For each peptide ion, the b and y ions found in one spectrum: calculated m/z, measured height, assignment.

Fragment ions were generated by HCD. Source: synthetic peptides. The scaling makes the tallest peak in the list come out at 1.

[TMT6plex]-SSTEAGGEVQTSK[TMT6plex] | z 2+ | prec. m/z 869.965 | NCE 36
317.202 | 0.42 b1,
376.276 | 0.55 y1,
404.234 | 0.33 b2,
463.308 | 0.59 y2,
505.282 | 0.27 b3,
564.355 | 0.66 y3,
634.325 | 1.00 b4,
692.414 | 0.58 y4,
705.362 | 0.60 b5,
762.383 | 0.28 b6,
791.482 | 0.45 y5,
819.405 | 0.19 b7,
948.447 | 0.84 b8,
977.547 | 0.26 y7,
1034.568 | 0.74 y8,
1047.516 | 0.48 b9,
1105.605 | 0.62 y9,
1175.574 | 0.41 b10,
1234.648 | 0.23 y10,
1276.622 | 0.19 b11,
1335.695 | 0.24 y11,
1363.654 | 0.11 b12,
1422.727 | 0.27 y12

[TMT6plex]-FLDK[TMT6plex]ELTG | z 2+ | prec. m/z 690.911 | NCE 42
177.087 | 0.05 y2,
377.239 | 0.73 b1,
481.807 | 0.13 b4(2+),
490.323 | 0.31 b2,
546.329 | 0.66 b5(2+),
602.871 | 0.18 b6(2+),
605.350 | 1.00 b3,
653.395 | 0.06 b7(2+),
776.472 | 0.42 y5,
891.498 | 0.13 y6,
1004.583 | 0.13 y7,
1091.650 | 0.02 b5

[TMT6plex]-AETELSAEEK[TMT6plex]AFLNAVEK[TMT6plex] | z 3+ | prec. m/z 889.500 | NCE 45
301.207 | 0.63 b1,
376.276 | 1.00 y1,
430.250 | 0.54 b2,
505.318 | 0.39 y2,
531.298 | 0.30 b3,
604.387 | 0.30 y3,
660.340 | 0.87 b4,
675.424 | 0.19 y4,
773.424 | 0.40 b5,
773.922 | 0.23 b10(2+),
789.467 | 0.19 y5,
809.440 | 0.09 b11(2+),
860.456 | 0.35 b6,
882.975 | 0.05 b12(2+),
902.551 | 0.14 y6,
931.493 | 0.20 b7,
939.517 | 0.06 b13(2+),
947.538 | 0.04 y13(2+),
1049.619 | 0.12 y7,
1060.536 | 0.25 b8,
1120.656 | 0.09 y8,
1189.579 | 0.18 b9

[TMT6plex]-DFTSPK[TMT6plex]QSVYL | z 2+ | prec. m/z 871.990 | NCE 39
295.165 | 0.07 y2,
345.197 | 1.00 b1,
492.266 | 0.27 b2,
567.832 | 0.22 b6(2+),
593.313 | 0.26 b3,
631.861 | 0.28 b7(2+),
675.377 | 0.38 b8(2+),
680.345 | 0.27 b4,
724.911 | 0.13 b9(2+),
777.398 | 0.01 b5,
806.443 | 0.05 b10(2+),
966.582 | 0.02 y6,
1063.635 | 0.09 y7,
1150.667 | 0.03 y8,
1251.715 | 0.01 y9,
1262.714 | 0.02 b7,
1398.783 | 0.01 y10

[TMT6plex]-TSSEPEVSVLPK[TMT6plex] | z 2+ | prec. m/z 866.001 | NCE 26
331.218 | 0.07 b1,
376.276 | 0.05 y1,
418.250 | 0.05 b2,
473.328 | 1.00 y2,
505.282 | 0.06 b3,
549.342 | 0.02 y8(2+),
586.413 | 0.20 y3,
634.325 | 0.53 b4,
685.481 | 0.04 y4,
731.377 | 0.02 b5,
772.513 | 0.13 y5,
860.420 | 0.11 b6,
871.581 | 0.07 y6,
959.488 | 0.16 b7,
1000.624 | 0.01 y7,
1046.520 | 0.09 b8,
1097.677 | 0.36 y8,
1145.589 | 0.19 b9,
1226.719 | 0.02 y9,
1258.673 | 0.55 b10,
1313.751 | 0.03 y10,
1400.783 | 0.05 y11

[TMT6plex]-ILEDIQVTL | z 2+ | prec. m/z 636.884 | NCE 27
132.102 | 0.04 y1,
233.150 | 0.78 y2,
332.218 | 0.08 y3,
343.254 | 0.02 b1,
456.338 | 0.04 b2,
460.277 | 0.02 y4,
585.381 | 0.06 b3,
700.408 | 0.71 b4,
813.492 | 0.48 b5,
941.551 | 1.00 b6,
1040.619 | 0.53 b7,
1141.667 | 0.01 b8

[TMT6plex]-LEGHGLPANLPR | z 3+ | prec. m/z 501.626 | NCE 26
272.172 | 0.02 y2,
333.692 | 0.24 b4(2+),
334.198 | 0.44 y6(2+),
362.203 | 1.00 b5(2+),
390.740 | 0.02 y7(2+),
418.745 | 0.38 b6(2+),
419.251 | 0.15 y8(2+),
467.271 | 0.01 b7(2+),
472.297 | 0.04 b2,
499.299 | 0.06 y4,
502.790 | 0.01 b8(2+),
516.291 | 0.02 y10(2+),
529.318 | 0.07 b3,
559.811 | 0.02 b9(2+),
570.336 | 0.07 y5,
616.353 | 0.01 b10(2+),
666.377 | 0.03 b4,
667.389 | 0.88 y6,
723.399 | 0.09 b5,
780.473 | 0.03 y7,
836.483 | 0.15 b6,
837.494 | 0.15 y8

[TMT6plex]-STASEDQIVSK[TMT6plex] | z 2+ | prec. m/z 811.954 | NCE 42
317.202 | 0.48 b1,
376.276 | 0.50 y1,
418.250 | 0.42 b2,
463.308 | 0.85 y2,
489.287 | 0.40 b3,
562.376 | 0.49 y3,
576.319 | 0.29 b4,
675.460 | 0.16 y4,
705.362 | 0.26 b5,
803.519 | 0.19 y5,
820.389 | 1.00 b6,
918.546 | 0.09 y6,
948.447 | 0.71 b7,
1047.588 | 0.03 y7,
1061.531 | 0.26 b8,
1134.620 | 0.05 y8,
1160.600 | 0.10 b9,
1205.657 | 0.02 y9,
1247.632 | 0.02 b10,
1306.705 | 0.02 y10

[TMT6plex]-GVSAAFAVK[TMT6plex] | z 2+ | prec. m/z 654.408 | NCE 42
287.192 | 0.78 b1,
376.276 | 1.00 y1,
386.260 | 0.50 b2,
473.292 | 0.45 b3,
475.344 | 0.37 y2,
544.329 | 0.53 b4,
546.381 | 0.31 y3,
615.366 | 0.65 b5,
693.450 | 0.20 y4,
762.435 | 0.45 b6,
764.487 | 0.14 y5,
833.472 | 0.37 b7,
835.524 | 0.07 y6,
922.556 | 0.11 y7,
932.540 | 0.13 b8,
1021.624 | 0.02 y8

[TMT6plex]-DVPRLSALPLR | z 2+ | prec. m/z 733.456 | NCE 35
175.119 | 0.59 y1,
288.203 | 0.03 y2,
345.197 | 0.35 b1,
385.256 | 0.05 y3,
444.266 | 0.08 b2,
484.790 | 0.02 b7(2+),
498.340 | 0.02 y4,
511.827 | 0.12 y9(2+),
541.332 | 0.07 b8(2+),
561.361 | 1.00 y10(2+),
569.377 | 0.02 y5,
589.858 | 0.05 b9(2+),
646.400 | 0.07 b10(2+),
656.409 | 0.05 y6,
697.419 | 0.02 b4,
769.493 | 0.05 y7,
968.573 | 0.02 b7,
1081.657 | 0.03 b8

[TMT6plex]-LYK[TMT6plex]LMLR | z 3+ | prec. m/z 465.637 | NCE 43
175.119 | 1.00 y1,
288.203 | 0.09 y2,
343.254 | 0.29 b1,
419.243 | 0.07 y3,
432.291 | 0.88 b3(2+),
445.296 | 0.05 y5(2+),
488.833 | 0.62 b4(2+),
506.318 | 0.12 b2,
526.828 | 0.14 y6(2+),
532.328 | 0.11 y4,
554.354 | 0.22 b5(2+),
1052.649 | 0.01 y6